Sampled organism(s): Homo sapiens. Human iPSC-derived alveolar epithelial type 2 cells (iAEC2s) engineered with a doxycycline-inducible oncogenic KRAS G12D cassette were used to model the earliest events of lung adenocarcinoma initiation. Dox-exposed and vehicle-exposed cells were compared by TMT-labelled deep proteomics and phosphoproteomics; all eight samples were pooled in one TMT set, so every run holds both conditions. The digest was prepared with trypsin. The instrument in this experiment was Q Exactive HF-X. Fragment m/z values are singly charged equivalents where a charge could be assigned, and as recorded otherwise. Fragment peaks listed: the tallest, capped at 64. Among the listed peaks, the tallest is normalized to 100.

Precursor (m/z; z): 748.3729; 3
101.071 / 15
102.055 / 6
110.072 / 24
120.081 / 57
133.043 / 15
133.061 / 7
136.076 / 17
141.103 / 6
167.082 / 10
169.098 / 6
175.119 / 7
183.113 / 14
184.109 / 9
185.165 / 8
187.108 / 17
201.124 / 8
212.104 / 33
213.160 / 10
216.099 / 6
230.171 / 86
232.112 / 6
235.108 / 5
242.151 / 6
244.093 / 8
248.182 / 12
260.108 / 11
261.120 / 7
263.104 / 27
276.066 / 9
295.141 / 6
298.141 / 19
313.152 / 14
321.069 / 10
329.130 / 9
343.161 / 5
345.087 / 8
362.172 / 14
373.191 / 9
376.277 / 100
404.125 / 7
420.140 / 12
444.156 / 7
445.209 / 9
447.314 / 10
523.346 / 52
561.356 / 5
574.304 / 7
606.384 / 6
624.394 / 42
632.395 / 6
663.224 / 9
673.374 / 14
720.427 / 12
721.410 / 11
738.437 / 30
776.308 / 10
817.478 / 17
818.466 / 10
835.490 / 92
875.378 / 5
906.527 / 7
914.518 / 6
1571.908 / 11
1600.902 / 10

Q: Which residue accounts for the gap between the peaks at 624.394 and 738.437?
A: The residue matching the gap of 114.043 is asparagine (N), residue mass 114.043.

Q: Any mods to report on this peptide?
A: Affirmative: carbamidomethylation on C4, carbamidomethylation on C5 and a TMT 6/10/11-plex tag on K18.

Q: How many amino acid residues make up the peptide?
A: Residue count: 18.

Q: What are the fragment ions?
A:
101.071 → a(2)+
120.081 → immonium F
133.043 → immonium C(cam)
141.103 → int AP-CO
169.098 → int AP
183.113 → int VT-H2O
184.109 → int PN-CO
185.165 → int VL-CO
201.124 → int VT
212.104 → int PN
213.160 → int VL
216.099 → a(3)+
230.171 → intact tag
232.112 → int C[Carbamidomethyl]V-CO
235.108 → int FD-CO
244.093 → b(3)+
260.108 → int C[Carbamidomethyl]V
263.104 → int FD
276.066 → int DC[Carbamidomethyl]
295.141 → int PNT-H2O
313.152 → int PNT
321.069 → int C[Carbamidomethyl]C[Carbamidomethyl]
362.172 → int VFD
373.191 → int C[Carbamidomethyl]VL
376.277 → y(1)+
404.125 → b(4)+
420.140 → int C[Carbamidomethyl]C[Carbamidomethyl]V
523.346 → y(2)+
606.384 → y(3)-H2O+
624.394 → y(3)+
663.224 → b(6)+
720.427 → y(4)-H2O+
721.410 → y(4)-NH3+
738.437 → y(4)+
776.308 → b(7)+
817.478 → y(5)-H2O+
818.466 → y(5)-NH3+
835.490 → y(5)+
875.378 → b(8)+
906.527 → y(6)+

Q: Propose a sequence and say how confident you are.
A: GADC[Carbamidomethyl]C[Carbamidomethyl]VLVFDVTAPNTFK[TMT6plex] (confident)

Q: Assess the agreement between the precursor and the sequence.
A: Against the calculated m/z of 748.3728, the error is +0.2 ppm.

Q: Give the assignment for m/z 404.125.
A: That's b(4)+ at m/z 404.125, in other words the first 4 residues (GADC), charge 1+.